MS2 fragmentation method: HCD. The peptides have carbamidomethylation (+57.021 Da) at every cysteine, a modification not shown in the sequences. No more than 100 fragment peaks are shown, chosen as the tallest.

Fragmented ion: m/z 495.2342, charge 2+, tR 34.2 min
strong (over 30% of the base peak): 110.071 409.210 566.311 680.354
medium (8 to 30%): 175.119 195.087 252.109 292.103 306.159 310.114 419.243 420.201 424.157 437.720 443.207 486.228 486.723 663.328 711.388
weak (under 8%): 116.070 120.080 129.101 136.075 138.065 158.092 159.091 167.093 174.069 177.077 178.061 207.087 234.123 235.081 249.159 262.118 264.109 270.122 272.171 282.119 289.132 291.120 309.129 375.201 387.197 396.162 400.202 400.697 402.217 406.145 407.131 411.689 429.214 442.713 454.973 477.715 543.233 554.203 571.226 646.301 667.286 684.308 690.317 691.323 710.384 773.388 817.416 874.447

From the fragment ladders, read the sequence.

The neutral mass is 988.454 Da for the 2+ precursor at m/z 495.2342.

y series, read from the C-terminus, starting from water plus a proton (19.018):
y1 175.119: +156.101 = R
y2 306.159: +131.040 = M
y3 419.243: +113.084 = L/I
y4 566.311: +147.068 = F
y5 680.354: +114.043 = N
y6 817.416: +137.062 = H
Remaining mass between the last y ion and MH+: 172.05 = a mass that would fit D + G

b ladder, starting at 1.007 for a proton, read from the N-terminus:
b? 310.114: +309.107 = an open gap
b? 424.157: +114.043 = N
b? 571.226: +147.069 = F
b? 684.308: +113.082 = L/I
The whole peptide (MH+ - H2O) lies 287.14 above the last b ion, matching a mass that would fit M + R, or T + W

From these steps alone: [172.05]HNFLMR. Read L as L or I.

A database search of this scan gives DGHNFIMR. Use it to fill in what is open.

172.05 = DG (calculated 172.048)
The peptide's calculated mass is 988.455 Da.

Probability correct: 0.99
Peak identities:
110.071	imm H
120.080	imm F
158.092	y1-NH3
167.093	internal-GH-CO
175.119	y1
195.087	internal-GH
234.123	internal-NF-CO
252.109	internal-HN
262.118	internal-NF
282.119	a3
289.132	y2-NH3
292.103	b3-H2O
306.159	y2
309.129	internal-GHN
310.114	b3
375.201	internal-NFI
396.162	a4
400.697	y6-NH3(2+)
402.217	y3-NH3
406.145	b4-H2O
407.131	b4-NH3
409.210	y6(2+)
419.243	y3
424.157	b4
437.720	y7(2+)
486.228	precursor-H2O(2+)
486.723	precursor-NH3(2+)
543.233	a5
554.203	b5-NH3
566.311	y4
571.226	b5
663.328	y5-NH3
667.286	b6-NH3
680.354	y5
684.308	b6
817.416	y6